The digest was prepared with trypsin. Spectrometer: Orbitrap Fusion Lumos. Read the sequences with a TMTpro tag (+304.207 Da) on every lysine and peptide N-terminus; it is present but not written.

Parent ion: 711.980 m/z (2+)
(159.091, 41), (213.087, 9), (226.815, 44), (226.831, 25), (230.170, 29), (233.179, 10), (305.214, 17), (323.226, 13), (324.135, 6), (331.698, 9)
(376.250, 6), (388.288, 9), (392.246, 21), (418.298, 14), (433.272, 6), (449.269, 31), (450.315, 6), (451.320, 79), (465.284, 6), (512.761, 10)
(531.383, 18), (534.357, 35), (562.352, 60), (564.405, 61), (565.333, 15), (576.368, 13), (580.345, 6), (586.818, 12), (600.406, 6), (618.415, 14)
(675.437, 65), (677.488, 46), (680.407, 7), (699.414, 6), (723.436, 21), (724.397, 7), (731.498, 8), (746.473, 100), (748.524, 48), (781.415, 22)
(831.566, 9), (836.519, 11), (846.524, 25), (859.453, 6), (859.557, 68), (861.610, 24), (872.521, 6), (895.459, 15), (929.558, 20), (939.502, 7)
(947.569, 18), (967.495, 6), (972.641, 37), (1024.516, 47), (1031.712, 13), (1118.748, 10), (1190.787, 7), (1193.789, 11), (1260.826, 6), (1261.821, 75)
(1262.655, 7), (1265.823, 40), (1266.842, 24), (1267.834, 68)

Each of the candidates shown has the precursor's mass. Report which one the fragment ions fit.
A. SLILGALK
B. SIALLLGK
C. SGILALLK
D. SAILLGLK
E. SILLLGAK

Answer C: SGILALLK.

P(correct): 99%
Ions assigned:
| m/z | ion |
|---|---|
| 746.473 | b5 |
| 451.320 | y1 |
| 859.557 | b6 |
| 675.437 | b4 |
| 564.405 | y2 |
| 562.352 | b3 |
| 748.524 | y4 |
| 677.488 | y3 |
| 972.641 | b7 |
| 534.357 | a3 |
| 449.269 | b2 |
| 861.610 | y5 |
| 392.246 | b1 |
| 305.214 | whole tag |
| 1031.712 | y7 |
| 831.566 | a6 |
| 731.498 | y4-NH3 |